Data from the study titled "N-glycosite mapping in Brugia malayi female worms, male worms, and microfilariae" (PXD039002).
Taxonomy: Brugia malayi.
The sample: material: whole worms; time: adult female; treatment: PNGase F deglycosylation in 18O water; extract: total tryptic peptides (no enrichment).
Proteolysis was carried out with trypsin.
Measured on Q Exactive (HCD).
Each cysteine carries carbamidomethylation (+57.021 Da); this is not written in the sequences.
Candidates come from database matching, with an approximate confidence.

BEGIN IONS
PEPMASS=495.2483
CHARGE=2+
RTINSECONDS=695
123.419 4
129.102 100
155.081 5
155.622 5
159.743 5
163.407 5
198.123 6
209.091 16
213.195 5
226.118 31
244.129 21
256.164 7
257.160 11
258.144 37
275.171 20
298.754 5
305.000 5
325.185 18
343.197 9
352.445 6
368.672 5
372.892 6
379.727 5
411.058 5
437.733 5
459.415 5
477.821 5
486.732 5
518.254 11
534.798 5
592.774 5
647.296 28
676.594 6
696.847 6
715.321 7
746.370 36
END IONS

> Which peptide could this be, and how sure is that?
  DKVEAGDQK: 0.99

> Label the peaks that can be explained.
y1-H2O (129.102), b2-H2O (226.118), b2 (244.129), y2-H2O (257.160), y2-NH3 (258.144), y2 (275.171), b3-H2O (325.185), b3 (343.197), y8^2 (437.733), precursor-NH3^2 (486.732), y5 (518.254), y6 (647.296), b7 (715.321), y7 (746.370)

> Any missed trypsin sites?
Missed cleavages: 1; C-terminal to K2.

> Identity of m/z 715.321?
Peak m/z 715.321 -> b7: the first 7 residues (DKVEAGD), charge 1+.

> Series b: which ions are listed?
b2, b3 and b7.